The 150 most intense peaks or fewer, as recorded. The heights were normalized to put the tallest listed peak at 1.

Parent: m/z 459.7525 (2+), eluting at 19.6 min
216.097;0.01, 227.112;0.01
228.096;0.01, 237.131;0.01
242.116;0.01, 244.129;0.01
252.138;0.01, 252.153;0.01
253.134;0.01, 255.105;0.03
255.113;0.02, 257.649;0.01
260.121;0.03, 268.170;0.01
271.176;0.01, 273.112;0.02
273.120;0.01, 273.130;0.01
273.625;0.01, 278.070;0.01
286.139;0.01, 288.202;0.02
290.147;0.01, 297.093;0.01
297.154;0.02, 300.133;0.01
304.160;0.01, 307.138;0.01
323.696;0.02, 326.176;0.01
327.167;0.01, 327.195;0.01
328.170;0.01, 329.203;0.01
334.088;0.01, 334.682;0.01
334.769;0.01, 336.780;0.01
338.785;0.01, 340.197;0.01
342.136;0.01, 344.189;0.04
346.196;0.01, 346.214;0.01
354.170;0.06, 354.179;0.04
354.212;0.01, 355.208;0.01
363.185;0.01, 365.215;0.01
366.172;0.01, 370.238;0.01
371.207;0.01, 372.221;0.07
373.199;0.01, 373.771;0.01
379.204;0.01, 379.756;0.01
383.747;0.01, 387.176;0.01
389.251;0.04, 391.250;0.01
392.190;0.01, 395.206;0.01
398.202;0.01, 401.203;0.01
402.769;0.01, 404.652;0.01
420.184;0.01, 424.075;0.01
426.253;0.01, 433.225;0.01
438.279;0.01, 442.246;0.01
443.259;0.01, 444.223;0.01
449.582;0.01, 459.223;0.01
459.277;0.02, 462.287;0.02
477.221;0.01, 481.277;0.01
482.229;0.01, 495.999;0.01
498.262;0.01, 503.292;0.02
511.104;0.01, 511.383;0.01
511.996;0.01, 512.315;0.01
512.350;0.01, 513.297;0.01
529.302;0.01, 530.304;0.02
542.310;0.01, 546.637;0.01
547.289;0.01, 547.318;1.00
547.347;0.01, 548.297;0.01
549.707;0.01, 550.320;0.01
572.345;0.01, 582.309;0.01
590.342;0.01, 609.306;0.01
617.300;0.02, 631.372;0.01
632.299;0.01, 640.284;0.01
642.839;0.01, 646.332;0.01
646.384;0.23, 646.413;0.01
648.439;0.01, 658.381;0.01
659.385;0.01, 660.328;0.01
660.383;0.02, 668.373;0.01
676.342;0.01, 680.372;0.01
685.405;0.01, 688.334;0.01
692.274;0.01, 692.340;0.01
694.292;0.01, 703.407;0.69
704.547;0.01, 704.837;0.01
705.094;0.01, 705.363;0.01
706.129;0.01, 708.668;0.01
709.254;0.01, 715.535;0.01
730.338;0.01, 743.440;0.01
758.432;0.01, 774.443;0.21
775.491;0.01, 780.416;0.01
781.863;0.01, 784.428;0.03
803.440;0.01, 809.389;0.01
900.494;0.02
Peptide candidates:
1) GSAGVSATLR (confidence 99%)
PTMs: none | Error: -2.8 ppm | Cleavages seen: 6 of 9 | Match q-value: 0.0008 | Source protein: Conserved transmembrane protein (CCNA_02679, A0A0H3CCQ7) | Residues: 4-13 | Stretches of unproven order: G1-S2, S6-A7, L9-R10
Assignments: y2 at 288.202; y3 at 389.251; y5 at 547.318; y6 at 646.384; y6^2 at 323.696; y7 at 703.407; y8 at 774.443; b3 at 216.097; b4 at 273.120; y2-NH3 at 271.176; y3-NH3 at 372.221; y4-NH3 at 443.259; y5-H2O at 529.302; y7-H2O at 685.405; b4-H2O at 255.105; b5-H2O at 354.179; internal GVS at 244.129; internal SAT at 260.121

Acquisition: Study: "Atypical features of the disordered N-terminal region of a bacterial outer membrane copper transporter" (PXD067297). Organism: Caulobacter vibrioides NA1000. Sample details: strain: NA1000; medium: PYE. Protease used: trypsin. Run on timsTOF Pro.